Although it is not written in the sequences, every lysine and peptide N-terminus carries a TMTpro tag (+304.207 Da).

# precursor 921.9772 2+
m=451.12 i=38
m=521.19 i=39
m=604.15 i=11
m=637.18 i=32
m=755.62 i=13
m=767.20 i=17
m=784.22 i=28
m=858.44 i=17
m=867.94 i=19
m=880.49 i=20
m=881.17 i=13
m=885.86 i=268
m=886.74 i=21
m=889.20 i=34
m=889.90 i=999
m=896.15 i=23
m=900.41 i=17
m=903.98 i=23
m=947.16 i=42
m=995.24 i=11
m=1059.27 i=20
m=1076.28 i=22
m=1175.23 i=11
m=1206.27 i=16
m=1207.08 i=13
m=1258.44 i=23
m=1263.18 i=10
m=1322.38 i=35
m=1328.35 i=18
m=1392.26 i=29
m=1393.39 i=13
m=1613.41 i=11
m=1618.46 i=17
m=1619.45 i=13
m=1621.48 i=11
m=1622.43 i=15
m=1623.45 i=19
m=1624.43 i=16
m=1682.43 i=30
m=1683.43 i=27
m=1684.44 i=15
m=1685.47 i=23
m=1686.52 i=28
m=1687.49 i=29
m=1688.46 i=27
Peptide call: TDM(+15.99)VEYFGEK
Estimated confidence: 90%
Mass error: +1.7 ppm
Bond coverage: 6 of 9
Fragment assignments:
  451.12 y1
  521.19 b2
  637.18 y3
  784.22 y4
  896.15 b5
  947.16 y5
  1076.28 y6
  1322.38 y8
  1392.26 b9
  1393.39 b9 13C

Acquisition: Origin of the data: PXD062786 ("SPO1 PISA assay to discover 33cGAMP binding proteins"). Source organism: Bacillus phage SPO1. The study asks which proteins in Bacillus phage SPO1-infected cell lysate bind the bacterial immune signal 3′3′-cGAMP, as part of discovering the anti-CBASS protein Acb4. Lysates were incubated with buffer, 3′3′-cGAMP or 3′3′-cGG, heated across a temperature gradient, and the soluble proteins were compared by TMT-multiplexed proteome integral solubility alteration (PISA) proteomics. Conditions of this sample: material: phage-infected cell lysate; extract: soluble protein after heat treatment (PISA); multiplexed conditions: buffer control, 3′3′-cGAMP 200 µM, 3′3′-cGG 200 µM; heat gradient 48–58 °C. Digest: trypsin. Fragmentation was carried out by CID, with Orbitrap Eclipse as the instrument. MS2 resolution: low (0.5 m/z tolerance).